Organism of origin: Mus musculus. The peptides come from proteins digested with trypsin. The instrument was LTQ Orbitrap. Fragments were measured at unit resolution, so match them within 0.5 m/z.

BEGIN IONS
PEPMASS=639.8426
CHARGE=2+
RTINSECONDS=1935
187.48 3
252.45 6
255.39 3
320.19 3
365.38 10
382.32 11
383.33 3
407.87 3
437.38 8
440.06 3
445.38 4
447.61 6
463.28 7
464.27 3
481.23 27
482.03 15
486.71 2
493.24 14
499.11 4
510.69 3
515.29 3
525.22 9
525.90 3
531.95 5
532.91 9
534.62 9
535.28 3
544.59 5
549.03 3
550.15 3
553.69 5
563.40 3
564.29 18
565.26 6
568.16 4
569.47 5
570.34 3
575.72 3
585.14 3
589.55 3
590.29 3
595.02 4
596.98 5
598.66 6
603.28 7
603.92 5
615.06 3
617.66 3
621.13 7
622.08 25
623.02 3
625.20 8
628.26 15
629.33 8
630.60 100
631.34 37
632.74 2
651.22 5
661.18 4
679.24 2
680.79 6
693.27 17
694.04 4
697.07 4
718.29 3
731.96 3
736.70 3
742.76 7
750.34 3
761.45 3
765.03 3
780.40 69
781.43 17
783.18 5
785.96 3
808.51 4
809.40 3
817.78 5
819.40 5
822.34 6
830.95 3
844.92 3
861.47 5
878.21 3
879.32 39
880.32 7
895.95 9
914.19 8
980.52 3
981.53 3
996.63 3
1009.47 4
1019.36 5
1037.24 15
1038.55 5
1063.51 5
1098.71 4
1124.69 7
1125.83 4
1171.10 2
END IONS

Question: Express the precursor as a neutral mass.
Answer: First m/z − 1.00728, then × 2: 1277.671 Da.

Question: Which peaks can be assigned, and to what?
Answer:
365.38 → y3
481.23 → b6-H2O
493.24 → y4
499.11 → b6
564.29 → y5
565.26 → y5 isotope
568.16 → b7-H2O
630.60 → precursor-H2O²⁺
693.27 → y6
780.40 → y7
781.43 → y7 isotope
861.47 → y8-H2O
879.32 → y8
880.32 → y8 isotope
980.52 → y9
1009.47 → b11-H2O
1037.24 → y10

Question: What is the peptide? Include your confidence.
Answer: GPSGTVSEAQLAR(+6), secure, 99%